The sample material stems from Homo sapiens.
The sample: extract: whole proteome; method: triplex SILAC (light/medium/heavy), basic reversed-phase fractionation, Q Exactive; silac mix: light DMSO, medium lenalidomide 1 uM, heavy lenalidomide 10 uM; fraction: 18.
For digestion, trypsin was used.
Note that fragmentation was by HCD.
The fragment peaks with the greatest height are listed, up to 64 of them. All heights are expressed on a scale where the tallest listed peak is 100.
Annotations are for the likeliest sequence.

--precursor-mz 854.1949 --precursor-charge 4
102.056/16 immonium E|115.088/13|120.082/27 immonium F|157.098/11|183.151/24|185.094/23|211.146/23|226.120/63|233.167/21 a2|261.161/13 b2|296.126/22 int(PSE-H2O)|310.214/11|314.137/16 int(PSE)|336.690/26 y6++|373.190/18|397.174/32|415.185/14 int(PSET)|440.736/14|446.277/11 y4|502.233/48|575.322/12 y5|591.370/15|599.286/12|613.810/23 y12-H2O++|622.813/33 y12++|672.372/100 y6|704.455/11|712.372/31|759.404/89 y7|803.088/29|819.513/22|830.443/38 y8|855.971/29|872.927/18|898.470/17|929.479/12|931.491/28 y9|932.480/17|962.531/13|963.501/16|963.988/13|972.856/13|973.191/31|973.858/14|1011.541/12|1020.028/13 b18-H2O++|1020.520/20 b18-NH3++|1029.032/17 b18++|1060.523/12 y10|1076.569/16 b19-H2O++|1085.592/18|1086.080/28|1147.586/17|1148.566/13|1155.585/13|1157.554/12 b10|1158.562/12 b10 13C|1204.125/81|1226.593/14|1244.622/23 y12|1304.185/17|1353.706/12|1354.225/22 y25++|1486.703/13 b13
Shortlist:
1. LFTSEEEHLAETVKEILSIPSETASPEASLR | 0.90
Mass error: +7.5 ppm
Bonds covered: 13 of 30
Organism: Homo sapiens
Residues the ladder does not order: L1-F2, T3-E6, E7-A10, E11-V13, K14-S18, P20-S21, A28-R31